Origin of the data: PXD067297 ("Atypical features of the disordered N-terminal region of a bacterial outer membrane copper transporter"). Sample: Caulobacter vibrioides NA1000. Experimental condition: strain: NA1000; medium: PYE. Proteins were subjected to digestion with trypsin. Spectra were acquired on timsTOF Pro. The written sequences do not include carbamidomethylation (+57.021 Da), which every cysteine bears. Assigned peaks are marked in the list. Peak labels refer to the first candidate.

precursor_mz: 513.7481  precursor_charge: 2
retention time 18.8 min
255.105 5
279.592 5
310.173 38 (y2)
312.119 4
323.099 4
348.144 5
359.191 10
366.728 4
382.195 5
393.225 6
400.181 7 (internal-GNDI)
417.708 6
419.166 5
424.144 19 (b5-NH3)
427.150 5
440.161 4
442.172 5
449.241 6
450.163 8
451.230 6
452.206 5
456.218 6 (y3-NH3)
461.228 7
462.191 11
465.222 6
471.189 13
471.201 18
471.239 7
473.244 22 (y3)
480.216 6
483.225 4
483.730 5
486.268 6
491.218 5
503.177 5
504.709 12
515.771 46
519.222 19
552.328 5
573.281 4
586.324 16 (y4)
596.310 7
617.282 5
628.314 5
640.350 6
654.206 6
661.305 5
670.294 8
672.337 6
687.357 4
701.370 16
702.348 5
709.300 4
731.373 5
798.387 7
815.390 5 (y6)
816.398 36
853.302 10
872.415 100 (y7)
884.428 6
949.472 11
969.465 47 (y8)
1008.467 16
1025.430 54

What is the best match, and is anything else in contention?
GPGNDIYYK
Confidence: very high
Competing matches: none

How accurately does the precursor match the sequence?
The mass error is -0.2 ppm, as the calculated m/z is 513.7482.

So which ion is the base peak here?
The ion observed at m/z 872.415 is y7. It represents the last 7 residues (GNDIYYK), charge 1+.

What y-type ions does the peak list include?
y2, y3, y4, y6, y7 and y8.

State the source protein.
Aminopeptidase N (CCNA_02281, A0A0H3C9F4), residues 412 to 420.